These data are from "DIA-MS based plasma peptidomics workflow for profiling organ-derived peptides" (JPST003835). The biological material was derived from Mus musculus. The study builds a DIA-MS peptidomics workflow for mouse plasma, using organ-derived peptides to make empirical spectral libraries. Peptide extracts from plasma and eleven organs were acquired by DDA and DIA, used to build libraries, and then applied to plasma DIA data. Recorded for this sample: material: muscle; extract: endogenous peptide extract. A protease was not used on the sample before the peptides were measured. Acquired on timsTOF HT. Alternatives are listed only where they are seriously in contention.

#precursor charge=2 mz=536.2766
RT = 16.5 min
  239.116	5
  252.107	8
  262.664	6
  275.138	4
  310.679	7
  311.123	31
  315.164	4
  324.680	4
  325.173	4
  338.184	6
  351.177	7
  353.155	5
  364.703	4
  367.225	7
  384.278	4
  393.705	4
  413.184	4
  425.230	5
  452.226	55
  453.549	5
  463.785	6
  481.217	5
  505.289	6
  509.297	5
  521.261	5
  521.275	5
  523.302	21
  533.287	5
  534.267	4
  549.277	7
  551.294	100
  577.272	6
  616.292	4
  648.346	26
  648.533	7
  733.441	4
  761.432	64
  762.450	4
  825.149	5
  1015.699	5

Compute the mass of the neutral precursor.
1070.539 Da [(m/z − 1.00728) × 2].

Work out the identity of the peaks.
{"311.12": "y2", "521.26": "y4", "338.18": "b3", "452.23": "b4", "551.29": "b5", "648.35": "b6", "324.68": "b6^2", "761.43": "b7", "533.29": "b5-18", "534.27": "b5-17", "523.30": "a5", "733.44": "a7", "239.12": "int(TH)", "351.18": "int(HNV)", "353.16": "int(THN)"}

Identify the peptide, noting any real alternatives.
VTHNVPIYE - confident, 99%

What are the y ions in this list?
y2 and y4.